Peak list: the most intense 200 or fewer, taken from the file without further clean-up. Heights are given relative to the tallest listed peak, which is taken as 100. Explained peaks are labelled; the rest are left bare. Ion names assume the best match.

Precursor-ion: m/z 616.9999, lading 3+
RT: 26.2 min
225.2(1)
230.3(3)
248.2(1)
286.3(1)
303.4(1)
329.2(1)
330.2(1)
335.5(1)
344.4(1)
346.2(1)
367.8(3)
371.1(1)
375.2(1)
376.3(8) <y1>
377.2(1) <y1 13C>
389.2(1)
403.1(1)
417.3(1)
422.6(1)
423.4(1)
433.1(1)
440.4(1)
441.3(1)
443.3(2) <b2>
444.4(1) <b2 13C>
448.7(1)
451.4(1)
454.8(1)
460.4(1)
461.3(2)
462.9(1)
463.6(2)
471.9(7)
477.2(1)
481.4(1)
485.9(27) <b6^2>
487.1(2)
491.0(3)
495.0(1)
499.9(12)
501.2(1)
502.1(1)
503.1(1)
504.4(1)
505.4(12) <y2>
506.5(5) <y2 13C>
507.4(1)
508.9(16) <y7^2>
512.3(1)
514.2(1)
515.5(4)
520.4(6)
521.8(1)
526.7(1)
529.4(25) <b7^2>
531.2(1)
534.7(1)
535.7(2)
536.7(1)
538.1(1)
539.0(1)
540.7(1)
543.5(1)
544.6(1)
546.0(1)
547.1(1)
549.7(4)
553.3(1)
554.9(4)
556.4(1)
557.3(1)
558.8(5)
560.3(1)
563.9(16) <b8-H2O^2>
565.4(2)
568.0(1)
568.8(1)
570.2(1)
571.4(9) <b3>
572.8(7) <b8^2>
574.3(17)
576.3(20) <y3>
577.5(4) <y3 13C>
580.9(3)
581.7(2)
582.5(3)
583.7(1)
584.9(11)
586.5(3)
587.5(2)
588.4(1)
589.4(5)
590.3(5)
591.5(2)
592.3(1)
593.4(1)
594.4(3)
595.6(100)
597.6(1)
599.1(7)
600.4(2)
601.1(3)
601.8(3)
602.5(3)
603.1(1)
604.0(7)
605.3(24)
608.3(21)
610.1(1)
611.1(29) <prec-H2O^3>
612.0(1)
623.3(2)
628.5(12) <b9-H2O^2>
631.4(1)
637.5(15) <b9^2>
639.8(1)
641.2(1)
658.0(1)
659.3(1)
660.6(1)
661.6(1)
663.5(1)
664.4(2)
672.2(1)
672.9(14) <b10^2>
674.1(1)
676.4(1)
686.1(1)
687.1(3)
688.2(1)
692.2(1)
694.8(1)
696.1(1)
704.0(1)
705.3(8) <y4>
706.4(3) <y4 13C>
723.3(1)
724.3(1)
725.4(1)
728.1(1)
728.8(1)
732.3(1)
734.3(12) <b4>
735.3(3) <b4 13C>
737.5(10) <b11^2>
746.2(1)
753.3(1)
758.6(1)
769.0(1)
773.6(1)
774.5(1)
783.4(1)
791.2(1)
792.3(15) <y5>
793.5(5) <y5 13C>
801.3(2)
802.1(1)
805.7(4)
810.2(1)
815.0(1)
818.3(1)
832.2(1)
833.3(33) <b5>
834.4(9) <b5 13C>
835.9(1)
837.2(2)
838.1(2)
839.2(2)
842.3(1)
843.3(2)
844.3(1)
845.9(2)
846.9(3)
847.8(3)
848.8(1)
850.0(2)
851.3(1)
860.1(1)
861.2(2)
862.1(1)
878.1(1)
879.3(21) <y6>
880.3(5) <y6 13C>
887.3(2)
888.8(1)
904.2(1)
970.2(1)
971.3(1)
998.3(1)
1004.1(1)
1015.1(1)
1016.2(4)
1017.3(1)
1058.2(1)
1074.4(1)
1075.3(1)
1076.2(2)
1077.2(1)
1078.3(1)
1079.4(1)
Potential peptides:
  (+229.16)-NVQYVHSSEAEK(+229.16) (confident)
Elemental formula: C75[13C]8H131N19[15N]2O26
Error: -0.2 ppm
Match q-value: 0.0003
Protein match: Extracellular matrix organizing protein FRAS1 (FRAS1, Q86XX4)

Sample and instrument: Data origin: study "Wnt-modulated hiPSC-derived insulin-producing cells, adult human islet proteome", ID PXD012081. Sample organism: Homo sapiens. Recorded for this sample: run type: fraction series; material: hiPSC-derived pancreatic endocrine cells and adult pancreatic islets (mixed in TMT pool); extract: basic pH reversed-phase peptide fraction. The protease here was trypsin. Spectra from Orbitrap Fusion, fragmentation method CID. Fragment masses are of low resolution, good to about 0.5 m/z.